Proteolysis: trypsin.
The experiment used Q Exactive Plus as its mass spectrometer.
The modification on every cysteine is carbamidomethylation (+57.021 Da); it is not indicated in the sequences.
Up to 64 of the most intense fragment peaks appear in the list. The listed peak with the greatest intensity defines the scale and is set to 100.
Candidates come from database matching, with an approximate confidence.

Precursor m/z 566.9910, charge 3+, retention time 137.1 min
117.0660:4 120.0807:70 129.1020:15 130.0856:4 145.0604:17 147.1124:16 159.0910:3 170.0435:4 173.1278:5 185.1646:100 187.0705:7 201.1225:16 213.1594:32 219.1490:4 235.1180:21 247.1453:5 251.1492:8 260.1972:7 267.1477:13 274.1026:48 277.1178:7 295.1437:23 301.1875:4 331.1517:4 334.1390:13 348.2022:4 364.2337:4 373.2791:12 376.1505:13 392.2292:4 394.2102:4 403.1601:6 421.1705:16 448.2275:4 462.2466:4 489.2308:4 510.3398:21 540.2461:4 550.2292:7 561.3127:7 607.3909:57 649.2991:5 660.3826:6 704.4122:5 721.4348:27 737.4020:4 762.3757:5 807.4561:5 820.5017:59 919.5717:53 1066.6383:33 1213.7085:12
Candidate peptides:
* VLSGEFFVVNPHLLK, probability 99%
Mods: none
Chemical formula: C82H127N19O20
Matched intensity: 91%
Cleavages seen: 11 of 14
Protein match: Ribonucleoside-diphosphate reductase (PBANKA_0611600, A0A509AGN9)
Protein positions: 670-684
Assignments:
| m/z | ion |
|---|---|
| 117.0660 | internal-SG-28 |
| 120.0807 | imm(F) |
| 129.1020 | y1-18 |
| 130.0856 | y1-17 |
| 145.0604 | internal-SG |
| 147.1124 | y1 |
| 173.1278 | internal-LS-28 |
| 185.1646 | a2 |
| 187.0705 | internal-GE |
| 201.1225 | internal-LS |
| 213.1594 | b2 |
| 219.1490 | internal-FV-28 |
| 235.1180 | internal-PH |
| 247.1453 | internal-FV |
| 251.1492 | internal-HL |
| 260.1972 | y2 |
| 267.1477 | internal-FF-28 |
| 274.1026 | internal-SGE |
| 277.1178 | internal-EF |
| 295.1437 | internal-FF |
| 334.1390 | internal-GEF |
| 348.2022 | internal-PHL |
| 364.2337 | internal-HLL |
| 373.2791 | y3 |
| 394.2102 | internal-FFV |
| 421.1705 | internal-SGEF |
| 448.2275 | internal-VNPH |
| 462.2466 | internal-NPHL |
| 510.3398 | y4 |
| 561.3127 | parent-17^3 |
| 607.3909 | y5 |
| 704.4122 | y6-17 |
| 721.4348 | y6 |
| 762.3757 | b7-18 |
| 820.5017 | y7 |
| 919.5717 | y8 |
| 1066.6383 | y9 |
| 1213.7085 | y10 |